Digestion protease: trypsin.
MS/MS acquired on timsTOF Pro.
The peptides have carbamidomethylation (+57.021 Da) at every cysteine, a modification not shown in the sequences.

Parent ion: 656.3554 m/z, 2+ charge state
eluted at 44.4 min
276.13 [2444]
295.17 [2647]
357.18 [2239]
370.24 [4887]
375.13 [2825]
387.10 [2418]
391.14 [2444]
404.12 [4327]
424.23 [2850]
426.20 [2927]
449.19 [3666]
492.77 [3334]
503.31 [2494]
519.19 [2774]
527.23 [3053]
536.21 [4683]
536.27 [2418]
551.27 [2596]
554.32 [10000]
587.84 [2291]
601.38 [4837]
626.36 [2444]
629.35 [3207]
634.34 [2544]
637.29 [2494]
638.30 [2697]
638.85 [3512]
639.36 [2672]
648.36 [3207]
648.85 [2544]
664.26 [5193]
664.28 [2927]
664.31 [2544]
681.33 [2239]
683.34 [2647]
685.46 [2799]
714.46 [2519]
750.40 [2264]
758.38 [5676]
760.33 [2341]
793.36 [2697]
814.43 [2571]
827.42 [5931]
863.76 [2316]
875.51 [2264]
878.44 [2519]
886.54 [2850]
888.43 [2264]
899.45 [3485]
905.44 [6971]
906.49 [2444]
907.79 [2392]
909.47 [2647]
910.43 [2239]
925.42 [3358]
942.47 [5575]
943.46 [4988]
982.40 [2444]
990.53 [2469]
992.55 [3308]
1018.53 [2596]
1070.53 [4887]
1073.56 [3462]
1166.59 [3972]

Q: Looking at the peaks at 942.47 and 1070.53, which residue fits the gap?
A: Observed 128.06, residue mass 128.06, matched to glutamine (Q).

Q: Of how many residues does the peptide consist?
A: 10 residues long.

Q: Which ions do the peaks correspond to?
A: 554.32 -> y(4); 942.47 -> y(7); 1070.53 -> y(8); 370.24 -> b(3); 758.38 -> b(6); 905.44 -> b(7); 1018.53 -> b(8); 1166.59 -> y(9)-NH3; 888.43 -> b(7)-NH3; 990.53 -> a(8); 357.18 -> IQD internal; 404.12 -> QDC internal; 536.21 -> DCIF internal

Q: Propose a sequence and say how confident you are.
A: {"KIQDCIFLFK": "99%"}